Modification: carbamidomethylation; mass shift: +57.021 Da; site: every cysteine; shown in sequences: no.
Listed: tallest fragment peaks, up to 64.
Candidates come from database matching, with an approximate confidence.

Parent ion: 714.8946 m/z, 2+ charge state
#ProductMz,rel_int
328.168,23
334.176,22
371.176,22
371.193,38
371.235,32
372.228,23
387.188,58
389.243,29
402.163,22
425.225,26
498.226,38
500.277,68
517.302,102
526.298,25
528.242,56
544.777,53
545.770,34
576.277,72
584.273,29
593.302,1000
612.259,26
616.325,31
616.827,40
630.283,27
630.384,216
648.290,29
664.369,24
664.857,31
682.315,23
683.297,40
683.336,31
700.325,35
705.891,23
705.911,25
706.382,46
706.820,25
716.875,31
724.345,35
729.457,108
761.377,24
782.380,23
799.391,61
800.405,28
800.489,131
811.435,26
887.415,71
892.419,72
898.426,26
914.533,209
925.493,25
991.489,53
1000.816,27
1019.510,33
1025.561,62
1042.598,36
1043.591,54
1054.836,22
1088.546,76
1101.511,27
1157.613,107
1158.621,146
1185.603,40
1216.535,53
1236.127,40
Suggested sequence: TGIDQNAVIQELK
Certainty: likely
Close rivals: TGIDQNVAIQELK, long shot
Two adjacent residues could be the other way round.
Neutral mass: 1427.775 Da
Annotation for the first candidate: internal IQE (371.193) | y3-H2O (371.235) | b4 (387.188) | y3 (389.243) | b5-NH3 (498.226) | y4-NH3 (500.277) | y4 (517.302) | b6-NH3 (612.259) | y5 (630.384) | y12^2+ (664.369) | b7-H2O (682.315) | b7-NH3 (683.297) | b7 (700.325) | precursor-H2O^2+ (705.891) | precursor-NH3^2+ (706.382) | y6 (729.457) | b8-NH3 (782.380) | b8 (799.391) | y7 (800.489) | y8 (914.533) | y9-NH3 (1025.561) | y9 (1042.598) | y10 (1157.613) | y10 13C (1158.621)

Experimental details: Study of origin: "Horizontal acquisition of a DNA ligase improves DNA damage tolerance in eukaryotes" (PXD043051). The sample was obtained from Adineta vaga. Sample conditions: material: whole animal soluble protein extract. Protease used: trypsin. Measured on timsTOF Pro.